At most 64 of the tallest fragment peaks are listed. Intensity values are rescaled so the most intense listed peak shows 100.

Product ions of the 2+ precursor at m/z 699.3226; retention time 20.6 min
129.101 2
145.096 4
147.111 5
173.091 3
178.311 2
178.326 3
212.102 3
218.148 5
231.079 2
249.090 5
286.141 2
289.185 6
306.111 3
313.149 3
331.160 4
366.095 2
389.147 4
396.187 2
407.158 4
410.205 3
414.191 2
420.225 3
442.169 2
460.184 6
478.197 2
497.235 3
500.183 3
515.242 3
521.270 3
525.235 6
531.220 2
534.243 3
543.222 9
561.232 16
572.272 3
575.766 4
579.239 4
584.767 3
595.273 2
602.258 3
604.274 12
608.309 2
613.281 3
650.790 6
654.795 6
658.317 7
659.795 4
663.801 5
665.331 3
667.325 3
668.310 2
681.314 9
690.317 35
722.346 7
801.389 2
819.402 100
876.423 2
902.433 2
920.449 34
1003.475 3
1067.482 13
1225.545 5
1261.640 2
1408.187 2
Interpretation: ATGTM[Oxidation]TPGGSTMAAK (0.99)
Theoretical neutral mass: 1396.6327 Da
Mass error: -1.4 ppm
Matched intensity: 81%
Backbone bonds with an ion: 14 of 14
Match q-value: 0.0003
Residues the ladder does not order: none
Annotation:
147.11 y1 +K
218.15 y2 +A
289.19 y3 +A
420.23 y4 +M
521.27 y5 +T
608.31 y6 +S
665.33 y7 +G
722.35 y8 +G
819.40 y9 +P
410.21 y9^2
920.45 y10 +T
1067.48 y11 +M[Oxidation]
534.24 y11^2
584.77 y12^2 +T
1225.55 y13 +G
613.28 y13^2
663.80 y14^2 +T
173.09 b2 +AT
331.16 b4 +GT
478.20 b5 +M[Oxidation]
579.24 b6 +T
129.10 y1-H2O
801.39 y9-H2O
902.43 y10-H2O
525.24 y11-H2O^2
575.77 y12-H2O^2
604.27 y13-H2O^2
654.80 y14-H2O^2
212.10 b3-H2O
313.15 b4-H2O
460.18 b5-H2O
515.24 b6-CH4SO
561.23 b6-H2O
145.10 a2
667.33 precursor-CH4SO^2
690.32 precursor-H2O^2
231.08 TM[Oxidation]-H2O internal
249.09 TM[Oxidation] internal
306.11 GTM[Oxidation] internal
407.16 TGTM[Oxidation] internal
531.22 PGGSTM internal

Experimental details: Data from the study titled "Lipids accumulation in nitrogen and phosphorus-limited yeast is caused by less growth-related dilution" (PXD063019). Organisms in this study: Yarrowia lipolytica and Rhodotorula toruloides. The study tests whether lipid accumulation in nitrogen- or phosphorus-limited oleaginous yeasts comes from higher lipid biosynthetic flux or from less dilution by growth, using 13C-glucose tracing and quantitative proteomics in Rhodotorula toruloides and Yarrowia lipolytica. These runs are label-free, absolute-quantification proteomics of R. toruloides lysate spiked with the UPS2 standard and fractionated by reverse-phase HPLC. The sample: strain: IFO0880; material: cells; method: label-free data-dependent acquisition, Orbitrap Fusion Lumos. Protein cleavage by trypsin. Note that fragmentation was by HCD.